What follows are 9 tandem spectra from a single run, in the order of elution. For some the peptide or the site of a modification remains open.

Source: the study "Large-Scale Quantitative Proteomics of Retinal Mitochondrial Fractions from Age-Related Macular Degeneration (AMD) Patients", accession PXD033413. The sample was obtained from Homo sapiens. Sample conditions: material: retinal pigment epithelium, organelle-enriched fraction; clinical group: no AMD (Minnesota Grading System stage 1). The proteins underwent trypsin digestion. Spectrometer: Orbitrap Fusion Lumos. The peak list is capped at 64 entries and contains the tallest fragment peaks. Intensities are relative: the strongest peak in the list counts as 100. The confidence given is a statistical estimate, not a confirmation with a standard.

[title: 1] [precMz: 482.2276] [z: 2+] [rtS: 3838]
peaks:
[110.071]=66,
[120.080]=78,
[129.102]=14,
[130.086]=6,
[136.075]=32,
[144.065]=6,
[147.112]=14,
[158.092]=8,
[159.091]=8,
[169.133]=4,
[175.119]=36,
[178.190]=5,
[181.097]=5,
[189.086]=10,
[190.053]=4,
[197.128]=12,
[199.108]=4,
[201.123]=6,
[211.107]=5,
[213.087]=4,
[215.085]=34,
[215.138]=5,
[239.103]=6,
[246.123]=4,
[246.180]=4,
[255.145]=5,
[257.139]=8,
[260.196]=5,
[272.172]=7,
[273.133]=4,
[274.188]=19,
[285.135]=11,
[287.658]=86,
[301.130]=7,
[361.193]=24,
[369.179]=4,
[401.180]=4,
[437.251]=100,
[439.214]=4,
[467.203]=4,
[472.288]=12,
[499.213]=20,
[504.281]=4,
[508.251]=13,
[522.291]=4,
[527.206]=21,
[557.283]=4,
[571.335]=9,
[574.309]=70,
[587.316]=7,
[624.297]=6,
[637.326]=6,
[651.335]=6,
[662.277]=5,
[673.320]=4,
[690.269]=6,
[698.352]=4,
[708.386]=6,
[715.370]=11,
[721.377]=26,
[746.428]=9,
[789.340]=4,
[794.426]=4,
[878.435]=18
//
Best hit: C(pyrocam)VFHYVR
Match probability: 75%
Peak labels:
110.071 → immonium H
120.080 → immonium F
136.075 → immonium Y
158.092 → y1-NH3
175.119 → y1
215.085 → a2
257.139 → internal FH-CO
273.133 → internal HY-CO
274.188 → y2
285.135 → internal FH
287.658 → y4++
301.130 → internal HY
361.193 → y5++
437.251 → y3
499.213 → a4
527.206 → b4
557.283 → y4-NH3
574.309 → y4
662.277 → a5
690.269 → b5
721.377 → y5
789.340 → b6

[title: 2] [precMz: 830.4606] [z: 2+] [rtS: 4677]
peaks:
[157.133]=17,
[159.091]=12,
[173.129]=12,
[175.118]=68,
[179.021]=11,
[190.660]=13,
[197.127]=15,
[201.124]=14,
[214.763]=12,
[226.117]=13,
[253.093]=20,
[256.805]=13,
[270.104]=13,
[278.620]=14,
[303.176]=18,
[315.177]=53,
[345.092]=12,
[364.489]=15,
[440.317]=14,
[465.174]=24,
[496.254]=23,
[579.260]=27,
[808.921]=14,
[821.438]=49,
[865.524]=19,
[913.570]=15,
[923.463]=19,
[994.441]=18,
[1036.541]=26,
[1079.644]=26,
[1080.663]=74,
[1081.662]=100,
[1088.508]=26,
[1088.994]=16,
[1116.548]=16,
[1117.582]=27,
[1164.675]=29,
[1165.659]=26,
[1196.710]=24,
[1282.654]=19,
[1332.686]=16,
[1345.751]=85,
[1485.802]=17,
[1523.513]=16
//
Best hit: SARPVLLQVAESAYR
Match probability: 90%
Formula: C73H122N22O22
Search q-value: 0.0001
Taxon: Homo sapiens
Peak labels:
175.118 → y1
315.177 → b3
496.254 → y4
865.524 → b8
923.463 → y8
1036.541 → y9
1164.675 → b11
1345.751 → y12
1485.802 → b14

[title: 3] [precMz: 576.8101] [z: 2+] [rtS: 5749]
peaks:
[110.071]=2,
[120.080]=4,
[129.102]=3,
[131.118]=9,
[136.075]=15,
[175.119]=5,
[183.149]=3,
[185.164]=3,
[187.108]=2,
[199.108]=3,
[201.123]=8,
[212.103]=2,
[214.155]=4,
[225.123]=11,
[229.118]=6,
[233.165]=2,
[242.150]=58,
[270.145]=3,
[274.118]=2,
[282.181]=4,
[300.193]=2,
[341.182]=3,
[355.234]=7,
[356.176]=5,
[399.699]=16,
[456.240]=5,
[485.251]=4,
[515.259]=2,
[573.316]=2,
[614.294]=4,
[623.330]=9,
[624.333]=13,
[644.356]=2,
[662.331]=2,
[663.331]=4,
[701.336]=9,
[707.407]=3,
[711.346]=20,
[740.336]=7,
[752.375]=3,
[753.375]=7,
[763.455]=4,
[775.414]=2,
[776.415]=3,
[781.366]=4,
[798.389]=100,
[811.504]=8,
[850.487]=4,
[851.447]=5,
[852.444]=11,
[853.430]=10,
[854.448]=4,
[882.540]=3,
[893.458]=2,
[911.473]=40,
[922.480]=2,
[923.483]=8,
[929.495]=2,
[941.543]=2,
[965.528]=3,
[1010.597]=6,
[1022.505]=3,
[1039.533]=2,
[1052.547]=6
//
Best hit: IQLPWD(-h2o)SVGR
Match probability: 65%
Could also be: IQLPWDS(-h2o)VGR (20%)
Too few site-determining ions to place the modification firmly.
Taxon: Homo sapiens
Peak labels (first sequence):
175.119 → y1
187.108 → internal SV
214.155 → a2
225.123 → b2-NH3
242.150 → b2
355.234 → b3
399.699 → y7++
456.240 → y8++
515.259 → y5
701.336 → y6
781.366 → y7-NH3
798.389 → y7
893.458 → y8-H2O
911.473 → y8
1022.505 → y9-NH3
1039.533 → y9

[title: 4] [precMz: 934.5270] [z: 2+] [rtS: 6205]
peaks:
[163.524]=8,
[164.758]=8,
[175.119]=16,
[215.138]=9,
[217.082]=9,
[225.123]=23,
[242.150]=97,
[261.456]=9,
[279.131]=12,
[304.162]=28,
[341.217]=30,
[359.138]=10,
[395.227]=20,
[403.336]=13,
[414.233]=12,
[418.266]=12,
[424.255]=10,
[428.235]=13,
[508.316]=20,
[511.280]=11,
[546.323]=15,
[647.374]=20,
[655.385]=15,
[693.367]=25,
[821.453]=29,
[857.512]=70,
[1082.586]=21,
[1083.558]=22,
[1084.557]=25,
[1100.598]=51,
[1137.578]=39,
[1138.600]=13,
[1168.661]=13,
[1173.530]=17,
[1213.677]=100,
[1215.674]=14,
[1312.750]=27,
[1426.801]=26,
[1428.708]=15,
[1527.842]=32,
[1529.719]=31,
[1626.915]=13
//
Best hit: LQVTNVLS(fo)QPLTQATVK
Match probability: 90%
Formula: C82H142N22O27
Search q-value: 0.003
Taxon: Homo sapiens
Peak labels:
215.138 → internal LT
225.123 → b2-NH3
242.150 → b2
341.217 → b3
414.233 → internal VTNV
418.266 → y4
424.255 → b4-H2O
546.323 → y5
647.374 → y6
655.385 → b6
857.512 → y8
1082.586 → y10-H2O
1083.558 → y10-NH3
1084.557 → y10-NH3 13C
1100.598 → y10
1213.677 → y11
1312.750 → y12
1426.801 → y13
1527.842 → y14
1626.915 → y15

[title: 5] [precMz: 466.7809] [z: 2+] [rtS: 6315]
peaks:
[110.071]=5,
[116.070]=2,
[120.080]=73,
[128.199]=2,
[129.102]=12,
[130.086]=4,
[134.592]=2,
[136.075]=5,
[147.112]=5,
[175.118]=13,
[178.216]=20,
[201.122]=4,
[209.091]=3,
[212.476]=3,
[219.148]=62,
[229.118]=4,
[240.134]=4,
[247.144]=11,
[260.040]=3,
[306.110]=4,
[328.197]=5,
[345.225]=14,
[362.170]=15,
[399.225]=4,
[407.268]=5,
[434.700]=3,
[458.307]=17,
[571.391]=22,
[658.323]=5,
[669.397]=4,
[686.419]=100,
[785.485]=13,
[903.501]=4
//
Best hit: FVDILGLR
Match probability: 90%
Formula: C44H73N11O11
Peak labels:
120.080 → immonium F
175.118 → y1
201.122 → internal DI-CO
219.148 → a2
229.118 → internal DI
247.144 → b2
328.197 → y3-NH3
345.225 → y3
362.170 → b3
399.225 → internal DILG
458.307 → y4
571.391 → y5
669.397 → y6-NH3
686.419 → y6
785.485 → y7

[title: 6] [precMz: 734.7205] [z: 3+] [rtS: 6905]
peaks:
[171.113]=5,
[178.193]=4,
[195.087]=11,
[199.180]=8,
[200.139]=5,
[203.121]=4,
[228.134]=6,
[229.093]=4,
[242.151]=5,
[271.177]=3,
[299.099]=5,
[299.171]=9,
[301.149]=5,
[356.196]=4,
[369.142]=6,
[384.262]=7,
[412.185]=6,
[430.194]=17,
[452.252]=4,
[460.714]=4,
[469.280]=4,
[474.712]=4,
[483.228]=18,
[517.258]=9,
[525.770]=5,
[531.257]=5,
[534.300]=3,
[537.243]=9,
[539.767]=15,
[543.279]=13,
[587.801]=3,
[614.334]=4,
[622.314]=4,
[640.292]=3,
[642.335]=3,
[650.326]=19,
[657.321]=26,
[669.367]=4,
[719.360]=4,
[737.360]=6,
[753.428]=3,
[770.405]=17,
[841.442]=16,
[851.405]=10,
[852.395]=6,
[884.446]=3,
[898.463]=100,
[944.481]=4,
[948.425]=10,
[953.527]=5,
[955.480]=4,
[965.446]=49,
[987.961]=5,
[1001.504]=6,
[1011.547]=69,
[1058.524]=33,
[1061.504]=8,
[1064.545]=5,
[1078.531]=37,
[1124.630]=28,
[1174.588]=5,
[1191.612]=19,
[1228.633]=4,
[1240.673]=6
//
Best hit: GHLDNISNNLLIGAINIEN(-nh3)GK
Match probability: 75%
Peak labels:
171.113 → internal IG
195.087 → b2
200.139 → internal NI-CO
228.134 → internal NI
229.093 → internal NN
242.151 → internal IGA
299.171 → internal AIN
301.149 → y3
356.196 → internal GAIN
412.185 → y4-H2O
430.194 → y4
474.712 → b9-NH3++
483.228 → b9++
531.257 → b10-NH3++
537.243 → b5
539.767 → b10++
543.279 → y5
587.801 → b11-NH3++
640.292 → y6-NH3
650.326 → b6
657.321 → y6
737.360 → b7
770.405 → y7
841.442 → y8
851.405 → b8
898.463 → y9
948.425 → b9-NH3
965.446 → b9
1011.547 → y10
1061.504 → b10-NH3
1064.545 → y20-NH3++
1078.531 → b10
1124.630 → y11
1174.588 → b11-NH3
1191.612 → b11

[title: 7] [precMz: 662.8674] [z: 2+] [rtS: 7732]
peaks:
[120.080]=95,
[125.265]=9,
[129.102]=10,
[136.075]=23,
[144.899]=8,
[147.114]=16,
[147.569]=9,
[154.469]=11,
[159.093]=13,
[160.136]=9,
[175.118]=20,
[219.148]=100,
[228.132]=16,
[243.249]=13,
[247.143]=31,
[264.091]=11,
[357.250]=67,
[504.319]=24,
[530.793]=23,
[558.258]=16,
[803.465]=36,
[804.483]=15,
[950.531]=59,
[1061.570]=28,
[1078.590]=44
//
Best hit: FVQFAEVFPLK
Match probability: 99%
Formula: C67H97N13O15
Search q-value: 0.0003
Taxon: Homo sapiens
Peak labels:
120.080 → immonium F
129.102 → y1-H2O
147.114 → y1
219.148 → a2
228.132 → internal VQ
247.143 → b2
357.250 → y3
504.319 → y4
530.793 → y9-H2O++
803.465 → y7
950.531 → y8
1061.570 → y9-NH3
1078.590 → y9

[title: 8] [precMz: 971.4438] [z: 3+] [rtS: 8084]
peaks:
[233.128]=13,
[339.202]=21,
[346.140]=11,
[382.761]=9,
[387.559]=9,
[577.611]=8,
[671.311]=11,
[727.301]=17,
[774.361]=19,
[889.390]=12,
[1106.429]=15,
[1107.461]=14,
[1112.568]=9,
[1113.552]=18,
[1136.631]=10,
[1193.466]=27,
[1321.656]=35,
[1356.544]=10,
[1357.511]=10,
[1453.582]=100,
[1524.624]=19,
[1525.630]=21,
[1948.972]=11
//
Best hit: VSATASDAAPLQYLAPYSGC(cam)SMGEYFR
Match probability: 90%
Formula: C128H190N32O42S2
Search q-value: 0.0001
Taxon: Homo sapiens
Peak labels:
339.202 → internal PLQ
671.311 → y5
727.301 → y12++
774.361 → b9
889.390 → y7
1106.429 → y9
1112.568 → b12
1193.466 → y10
1356.544 → y11
1453.582 → y12
1524.624 → y13
1525.630 → y13 13C

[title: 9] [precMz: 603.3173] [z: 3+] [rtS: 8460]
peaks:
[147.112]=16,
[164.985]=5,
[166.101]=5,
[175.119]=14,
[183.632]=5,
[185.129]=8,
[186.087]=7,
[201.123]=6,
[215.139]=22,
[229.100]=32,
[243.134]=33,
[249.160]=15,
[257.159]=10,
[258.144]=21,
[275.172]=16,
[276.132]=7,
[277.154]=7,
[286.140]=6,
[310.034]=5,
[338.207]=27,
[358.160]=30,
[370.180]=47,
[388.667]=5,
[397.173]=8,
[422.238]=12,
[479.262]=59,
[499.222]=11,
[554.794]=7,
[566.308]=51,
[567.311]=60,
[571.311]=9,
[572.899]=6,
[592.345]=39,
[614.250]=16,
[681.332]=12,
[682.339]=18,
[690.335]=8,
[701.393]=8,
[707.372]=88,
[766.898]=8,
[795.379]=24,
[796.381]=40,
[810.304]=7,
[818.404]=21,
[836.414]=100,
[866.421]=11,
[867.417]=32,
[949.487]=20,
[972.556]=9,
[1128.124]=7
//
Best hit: NRWKC(cam)ILEDLGFQK isolated at M+1
Match probability: 99%
Formula: C81H127N23O22S
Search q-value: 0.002
Taxon: Homo sapiens
Peak labels:
147.112 → y1
215.139 → internal LE-CO
243.134 → internal LE
257.159 → y2-H2O
258.144 → y2-NH3
275.172 → y2
276.132 → internal FQ
286.140 → internal DLG
358.160 → internal LED
422.238 → y3
479.262 → y4
567.311 → b4-H2O
592.345 → y5
690.335 → y6-NH3
707.372 → y6
766.898 → b12++
818.404 → y7-H2O
836.414 → y7
949.487 → y8